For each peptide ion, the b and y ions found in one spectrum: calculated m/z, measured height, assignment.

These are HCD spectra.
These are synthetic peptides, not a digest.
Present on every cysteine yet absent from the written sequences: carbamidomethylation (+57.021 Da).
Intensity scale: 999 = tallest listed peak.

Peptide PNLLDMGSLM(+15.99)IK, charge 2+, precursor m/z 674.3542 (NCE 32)
147.113 57 y1
212.103 999 b2
260.197 61 y2
325.187 678 b3
407.232 101 y3
438.271 74 b4
520.316 51 y4
553.298 106 b5
607.348 45 y5
664.370 216 y6
684.339 13 b6
741.360 8 b7
795.410 234 y7
828.392 26 b8
910.437 439 y8
941.476 21 b9
1023.521 267 y9
1088.511 7 b10
1136.605 131 y10
1250.648 71 y11

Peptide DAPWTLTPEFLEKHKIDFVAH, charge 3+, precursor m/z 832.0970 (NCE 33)
156.077 999 y1
187.071 57 b2
227.114 447 y2
326.182 71 y3
473.251 100 y4
483.761 39 y8++
547.809 18 y9++
588.278 74 y5
612.330 13 y10++
668.872 18 y11++
684.335 8 b6
701.362 56 y6
742.406 95 y12++
785.383 12 b7
806.928 17 y13++
829.457 72 y7
855.454 321 y14++
882.436 13 b8
897.465 21 b15++
905.978 145 y15++
962.520 88 y16++
966.516 88 y8
1011.520 10 b17++
1013.044 159 y17++
1094.611 28 y9
1106.083 46 y18++
1223.653 33 y10
1336.737 13 y11

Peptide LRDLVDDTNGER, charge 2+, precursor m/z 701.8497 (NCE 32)
175.119 488 y1
270.192 200 b2
361.183 45 y3
385.219 230 b3
475.226 41 y4
498.303 54 b4
576.274 999 y5
597.372 176 b5
691.301 700 y6
712.399 666 b6
806.328 285 y7
827.426 849 b7
905.396 258 y8
928.473 55 b8
1018.480 253 y9
1042.516 98 b9
1099.538 99 b10
1133.507 453 y10
1228.580 246 b11

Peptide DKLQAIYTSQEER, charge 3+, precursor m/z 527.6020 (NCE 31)
175.119 197 y1
243.140 14 b4++
244.129 92 b2
278.658 70 b5++
281.135 42 y4++
304.162 240 y2
324.651 82 y5++
335.200 37 b6++
357.213 73 b3
375.175 64 y6++
433.204 304 y3
456.707 37 y7++
467.256 47 b8++
485.272 103 b4
556.309 620 b5
561.263 504 y4
648.295 999 y5
669.393 648 b6
749.342 915 y6
832.456 178 b7
912.406 690 y7
933.504 34 b8
1025.490 20 y8

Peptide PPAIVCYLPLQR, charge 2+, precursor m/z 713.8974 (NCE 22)
175.119 217 y1
266.150 187 b3
379.234 465 b4
478.302 392 b5
513.314 614 y4
616.845 54 y10++
626.398 61 y5
638.333 124 b6
665.371 999 y11++
789.462 236 y6
801.396 45 b7
914.480 420 b8
949.492 494 y7
1048.561 471 y8
1161.645 60 y9
1232.682 79 y10
1252.676 69 b11
1329.735 65 y11

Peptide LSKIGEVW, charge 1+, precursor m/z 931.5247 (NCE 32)
201.123 72 b2
205.097 85 y1
304.166 145 y2
329.218 544 b3
442.302 999 b4
499.324 443 b5
603.314 120 y5
628.366 661 b6
727.435 719 b7
731.409 314 y6
818.441 101 y7